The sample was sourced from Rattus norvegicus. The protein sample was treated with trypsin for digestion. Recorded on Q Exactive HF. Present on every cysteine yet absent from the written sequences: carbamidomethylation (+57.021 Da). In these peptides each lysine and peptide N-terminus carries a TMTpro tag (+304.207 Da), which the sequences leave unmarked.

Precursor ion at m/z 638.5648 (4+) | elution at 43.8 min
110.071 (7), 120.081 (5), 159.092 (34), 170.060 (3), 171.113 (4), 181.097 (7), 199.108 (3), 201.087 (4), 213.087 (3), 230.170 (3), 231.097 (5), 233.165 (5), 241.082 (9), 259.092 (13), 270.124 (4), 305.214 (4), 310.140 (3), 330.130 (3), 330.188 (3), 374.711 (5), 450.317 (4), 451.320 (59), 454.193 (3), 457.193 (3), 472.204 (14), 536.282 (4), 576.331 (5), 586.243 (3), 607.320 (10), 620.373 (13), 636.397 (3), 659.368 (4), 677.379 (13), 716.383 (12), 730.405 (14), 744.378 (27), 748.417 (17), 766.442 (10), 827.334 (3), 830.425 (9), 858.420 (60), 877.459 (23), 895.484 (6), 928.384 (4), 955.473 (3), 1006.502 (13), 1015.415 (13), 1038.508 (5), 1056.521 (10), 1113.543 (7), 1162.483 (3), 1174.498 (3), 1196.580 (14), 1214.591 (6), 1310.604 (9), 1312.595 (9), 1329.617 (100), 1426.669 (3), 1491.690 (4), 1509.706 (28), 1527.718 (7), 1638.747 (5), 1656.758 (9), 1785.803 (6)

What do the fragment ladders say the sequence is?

In neutral form, the 4+ precursor at m/z 638.5648 has a mass of 2550.230 Da.

y-ion ladder, read starting at the C-terminus, from H2O plus a proton (19.018):
y1 451.320: +432.302 = K(+304.21)
y3 766.442: +315.122 = a gap that fits E + W (order open)
y4 895.484: +129.042 = E
Intact peptide (MH+) less the final y ion: 1655.75 = an open gap

The b-ion series, read from the N-terminus, with a start of 1.007 (one proton):
b2 536.282: +535.275 = a gap that fits A + C(+57.02), after taking off the terminal +304.21 (order open)
b3 607.320: +71.038 = A
b4 744.378: +137.058 = H
b5 858.420: +114.042 = N
b6 955.473: +97.053 = P
b7 1056.521: +101.048 = T
b8 1113.543: +57.022 = G
b9 1214.591: +101.048 = T
b10 1329.617: +115.026 = D
b11 1426.669: +97.052 = P
b12 1527.718: +101.049 = T
b13 1656.758: +129.040 = E
b14 1785.803: +129.045 = E
Delta mass, final b ion to full peptide (MH+ minus water): 747.42 = an open gap

Combined: <535.275>AHNPTGTDPTEE<315.122>K. These steps give only the mass of each gap.

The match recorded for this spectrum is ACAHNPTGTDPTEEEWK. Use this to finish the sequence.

[TMTpro]-AC[Carbamidomethyl] weighs 535.275, for the gap of 535.275.
EW weighs 315.122, for the gap of 315.122.
Its calculated mass is 2550.231 Da, and the precursor gives 2550.230.

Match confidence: high, 99%
What each peak is: y(1) (451.320), y(3) (766.442), y(4) (895.484), b(2) (536.282), b(3) (607.320), b(4) (744.378), b(5) (858.420), b(6) (955.473), b(7) (1056.521), b(8) (1113.543), b(9) (1214.591), b(10) (1329.617), b(11) (1426.669), b(12) (1527.718), b(13) (1656.758), b(14) (1785.803), y(2)-17 (620.373), b(7)-18 (1038.508), b(9)-18 (1196.580), b(10)-17 (1312.595), b(12)-18 (1509.706), b(13)-18 (1638.747), a(4) (716.383), a(5) (830.425), internal PT-28 (171.113), internal PT-18 (181.097), internal PT (199.108), internal DP (213.087), internal TE (231.097), internal EE-18 (241.082), internal EE (259.092), internal PTEE (457.193), internal PTGTD (472.204), immonium H (110.071), immonium W (159.092), whole tag (305.214)